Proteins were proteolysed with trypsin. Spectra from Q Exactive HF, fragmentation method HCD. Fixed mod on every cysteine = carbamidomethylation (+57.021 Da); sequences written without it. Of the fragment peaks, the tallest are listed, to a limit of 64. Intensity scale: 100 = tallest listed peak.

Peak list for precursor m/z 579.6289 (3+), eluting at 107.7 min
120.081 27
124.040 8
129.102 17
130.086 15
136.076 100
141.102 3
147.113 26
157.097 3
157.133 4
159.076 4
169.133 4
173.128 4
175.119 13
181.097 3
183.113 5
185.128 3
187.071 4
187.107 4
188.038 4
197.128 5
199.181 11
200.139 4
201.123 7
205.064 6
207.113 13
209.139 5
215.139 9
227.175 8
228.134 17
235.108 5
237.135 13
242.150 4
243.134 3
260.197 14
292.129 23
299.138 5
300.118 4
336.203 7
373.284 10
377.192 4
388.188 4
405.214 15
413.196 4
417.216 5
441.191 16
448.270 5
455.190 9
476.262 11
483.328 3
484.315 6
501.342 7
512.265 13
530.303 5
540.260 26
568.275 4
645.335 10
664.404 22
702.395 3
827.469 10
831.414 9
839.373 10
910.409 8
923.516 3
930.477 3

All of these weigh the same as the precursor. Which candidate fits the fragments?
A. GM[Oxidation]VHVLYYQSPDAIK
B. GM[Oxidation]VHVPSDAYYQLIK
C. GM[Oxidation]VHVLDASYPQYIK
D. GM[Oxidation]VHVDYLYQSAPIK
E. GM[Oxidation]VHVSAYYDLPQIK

Best fit: B

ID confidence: secure, 99%
Matched peaks: 129.102 -> y1-H2O | 130.086 -> y1-NH3 | 136.076 -> imm. Y | 147.113 -> y1 | 159.076 -> internal DA-CO | 169.133 -> internal VP-CO | 187.071 -> internal DA | 197.128 -> internal VP | 199.181 -> internal LI-CO | 205.064 -> b2 | 207.113 -> internal AY-CO | 209.139 -> internal VH-CO | 227.175 -> internal LI | 235.108 -> internal AY | 237.135 -> internal VH | 242.150 -> internal QL | 260.197 -> y2 | 292.129 -> internal YQ | 300.118 -> internal PSD | 336.203 -> internal VHV | 373.284 -> y3 | 377.192 -> b4-CH4SO | 405.214 -> internal YQL | 413.196 -> a4 | 441.191 -> b4 | 455.190 -> internal YYQ | 476.262 -> b5-CH4SO | 483.328 -> y4-H2O | 484.315 -> y4-NH3 | 501.342 -> y4 | 512.265 -> a5 | 540.260 -> b5 | 568.275 -> internal YYQL | 664.404 -> y5 | 827.469 -> y6 | 831.414 -> y14-H2O(2+) | 839.373 -> b8 | 910.409 -> b9